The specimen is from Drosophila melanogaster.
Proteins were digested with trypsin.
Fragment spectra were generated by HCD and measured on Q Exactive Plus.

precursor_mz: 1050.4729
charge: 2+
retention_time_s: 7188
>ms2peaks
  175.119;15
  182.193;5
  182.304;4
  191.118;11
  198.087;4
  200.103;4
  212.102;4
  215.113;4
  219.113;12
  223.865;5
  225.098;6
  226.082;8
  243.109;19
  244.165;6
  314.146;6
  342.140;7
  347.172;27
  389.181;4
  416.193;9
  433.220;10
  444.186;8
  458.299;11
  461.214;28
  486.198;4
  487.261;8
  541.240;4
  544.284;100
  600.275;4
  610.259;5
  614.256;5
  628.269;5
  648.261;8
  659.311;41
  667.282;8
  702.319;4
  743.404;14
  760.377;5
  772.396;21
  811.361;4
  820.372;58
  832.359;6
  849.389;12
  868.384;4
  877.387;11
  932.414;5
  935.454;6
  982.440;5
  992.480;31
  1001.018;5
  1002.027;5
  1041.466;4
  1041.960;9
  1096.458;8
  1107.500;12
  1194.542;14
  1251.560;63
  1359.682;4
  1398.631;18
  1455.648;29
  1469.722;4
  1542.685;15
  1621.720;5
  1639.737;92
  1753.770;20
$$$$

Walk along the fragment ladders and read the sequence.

The precursor sits at m/z 1050.4729 with charge 2+, so the neutral mass is 2098.931 Da.

y-ion ladder, read starting at the C-terminus, from H2O plus a proton (19.018):
y1 175.119: +156.101 = R
y? 487.261: +312.142 = a stretch of undetermined residues
y? 544.284: +57.023 = G
y? 659.311: +115.027 = D
y? 772.396: +113.085 = L/I
y? 935.454: +163.058 = Y
y? 992.480: +57.026 = G
y? 1107.500: +115.020 = D
y? 1194.542: +87.042 = S
y? 1251.560: +57.018 = G
y? 1398.631: +147.071 = F
y? 1455.648: +57.017 = G
y? 1542.685: +87.037 = S
y? 1639.737: +97.052 = P
y? 1753.770: +114.033 = N
From the final y ion to the whole peptide (MH+): 346.17 = a stretch of undetermined residues

Take a proton (1.007) as the start and read the b series from the N-terminus:
b2 219.113: +218.106 = a gap consistent with A + F
b3 347.172: +128.059 = Q
b4 461.214: +114.042 = N
b? 702.319: +241.105 = a stretch of undetermined residues
b? 849.389: +147.070 = F

The steps fix <gap 218.106>QNPSGFGSDGYLDG<gap 312.142>R, where a mass stands for residues that they leave open. L is written for L/I.

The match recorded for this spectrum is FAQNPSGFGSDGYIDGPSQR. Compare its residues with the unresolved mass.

Gap 218.106 -> FA (218.106)
Gap 312.142 -> PSQ (312.143)
Calculated mass 2098.934 Da; observed 2098.931 Da.

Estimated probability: 99%
What each peak is: y1 175.12, y4 487.26, y5 544.28, y6 659.31, y7 772.40, y8 935.45, y9 992.48, y10 1107.50, y11 1194.54, y12 1251.56, y13 1398.63, y14 1455.65, y15 1542.69, y16 1639.74, y16^2 820.37, y17 1753.77, y17^2 877.39, b2 219.11, b3 347.17, b4 461.21, b7 702.32, b8 849.39, y16-H2O 1621.72, y16-H2O^2 811.36, y17-H2O^2 868.38, y18-H2O^2 932.41, b4-NH3 444.19, b5-NH3 541.24, b6-NH3 628.27, b8-NH3 832.36, a2 191.12, a4 433.22, prec-H2O^2 1041.47, prec-NH3^2 1041.96, internal-AQ 200.10, internal-NP 212.10, internal-QN-CO 215.11, internal-QN 243.11, internal-AQN 314.15, internal-PSGF 389.18